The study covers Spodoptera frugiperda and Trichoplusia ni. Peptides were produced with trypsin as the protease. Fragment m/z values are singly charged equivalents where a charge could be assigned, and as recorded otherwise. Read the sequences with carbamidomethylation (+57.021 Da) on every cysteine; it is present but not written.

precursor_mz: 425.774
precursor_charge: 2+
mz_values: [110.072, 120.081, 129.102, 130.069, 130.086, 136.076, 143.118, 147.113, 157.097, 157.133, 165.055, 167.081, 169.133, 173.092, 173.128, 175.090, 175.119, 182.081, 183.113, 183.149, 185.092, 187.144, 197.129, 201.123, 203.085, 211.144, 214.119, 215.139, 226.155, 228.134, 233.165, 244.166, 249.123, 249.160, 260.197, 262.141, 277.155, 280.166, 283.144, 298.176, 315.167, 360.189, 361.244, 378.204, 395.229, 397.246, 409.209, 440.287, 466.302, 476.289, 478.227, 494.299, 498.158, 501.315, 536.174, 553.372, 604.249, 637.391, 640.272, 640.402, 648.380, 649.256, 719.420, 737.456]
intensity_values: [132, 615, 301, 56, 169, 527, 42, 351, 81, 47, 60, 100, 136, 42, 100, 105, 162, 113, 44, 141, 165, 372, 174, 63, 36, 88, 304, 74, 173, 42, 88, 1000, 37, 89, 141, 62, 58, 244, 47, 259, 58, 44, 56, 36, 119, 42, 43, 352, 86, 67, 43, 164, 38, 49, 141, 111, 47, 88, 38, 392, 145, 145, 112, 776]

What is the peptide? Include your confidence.
1. LPSLPVPK (high)

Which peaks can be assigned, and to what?
129.10 [y1-H2O]; 130.09 [y1-NH3]; 147.11 [y1]; 183.15 [a2]; 211.14 [b2]; 226.16 [y2-H2O]; 244.17 [y2]; 280.17 [b3-H2O]; 298.18 [b3]; 395.23 [internal PSLP]; 397.25 [internal SLPV]; 440.29 [y4]; 494.30 [internal PSLPV]; 553.37 [y5]; 640.40 [y6]; 737.46 [y7]

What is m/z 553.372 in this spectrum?
What appears at m/z 553.372 is y5, namely the last 5 residues (LPVPK), charge 1+.

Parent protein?
SFRICE_008279 (SFRICE_008279, A0A2H1WYU6, Spodoptera frugiperda), residues 61 to 68; it is shared, with other genes numbering 1.

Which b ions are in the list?
b2 and b3.

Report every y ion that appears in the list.
y1, y2, y4, y5, y6 and y7.